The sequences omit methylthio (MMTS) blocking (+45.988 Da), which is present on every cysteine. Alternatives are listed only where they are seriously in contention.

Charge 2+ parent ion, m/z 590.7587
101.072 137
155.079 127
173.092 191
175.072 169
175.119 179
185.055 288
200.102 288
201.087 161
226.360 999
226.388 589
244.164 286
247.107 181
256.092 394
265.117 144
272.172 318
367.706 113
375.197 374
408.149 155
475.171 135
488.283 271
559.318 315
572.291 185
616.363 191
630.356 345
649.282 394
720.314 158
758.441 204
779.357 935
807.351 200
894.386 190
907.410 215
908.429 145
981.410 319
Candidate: DSAQCAAIAER [0.99]
Modified residues: only the fixed ones
Monoisotopic mass: 1179.5012 Da
Share of listed intensity explained: 39%
Backbone bonds with an ion: 7 of 10
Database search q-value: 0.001
Protein: NudC domain-containing protein 1 (NUDCD1, Q96RS6)
Position in protein: 372-382
Observed mass: 1179.503 Da
Residues the ladder does not order: D1-A3, A9-E10
Peak assignments: 779.36: y(7)+ | 256.09: b(3)-H2O+ | 375.20: y(3)+ | 630.36: y(6)+ | 559.32: y(5)+ | 185.06: b(2)-H2O+ | 488.28: y(4)+ | 907.41: y(8)+ | 175.12: y(1)+ | 175.07: a(2)+ | 101.07: imm. Q

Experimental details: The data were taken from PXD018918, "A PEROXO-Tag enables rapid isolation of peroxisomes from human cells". Organism(s): Homo sapiens. Enzyme: trypsin. Analysis was carried out on Q Exactive HF-X.